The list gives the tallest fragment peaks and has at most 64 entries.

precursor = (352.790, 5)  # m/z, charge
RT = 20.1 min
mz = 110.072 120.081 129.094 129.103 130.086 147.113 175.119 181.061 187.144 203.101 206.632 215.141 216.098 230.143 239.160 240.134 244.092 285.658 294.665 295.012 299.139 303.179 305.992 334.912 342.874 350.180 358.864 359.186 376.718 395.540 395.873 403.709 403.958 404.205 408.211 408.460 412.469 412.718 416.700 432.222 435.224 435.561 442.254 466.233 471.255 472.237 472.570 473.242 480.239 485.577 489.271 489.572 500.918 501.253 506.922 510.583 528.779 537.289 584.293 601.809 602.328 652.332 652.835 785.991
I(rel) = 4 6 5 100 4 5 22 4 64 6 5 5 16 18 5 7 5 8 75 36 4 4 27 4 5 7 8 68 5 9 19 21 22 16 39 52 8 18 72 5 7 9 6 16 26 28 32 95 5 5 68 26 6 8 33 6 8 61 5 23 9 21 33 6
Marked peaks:
ion	m/z
y(1)	175.119
y(3)^2+	230.143
y(4)-H2O^2+	285.658
y(4)^2+	294.665
y(2)	303.179
y(5)-H2O^2+	350.180
y(5)^2+	359.186
y(6)^2+	416.700
y(10)^3+	435.224
y(10)^3+ iso1	435.561
y(3)-NH3	442.254
y(7)^2+	473.242
y(12)^3+	506.922
y(8)-NH3^2+	528.779
y(8)^2+	537.289
y(9)^2+	601.809
y(10)^2+	652.332
Potential peptides:
1) LKSQTEKLDEERQR (90%)
Mods: none
Intensity explained: 40%
Bonds covered: 11 of 13
Source protein: Rab11 family-interacting protein 4 (RAB11FIP4, Q86YS3)
Organism: Homo sapiens
Observed mass: 1758.914 Da
Residues whose order the peaks leave open: L1-K2, S3-Q4

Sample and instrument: Species of origin: Homo sapiens. Protease for the digest: trypsin. Frag. method: HCD.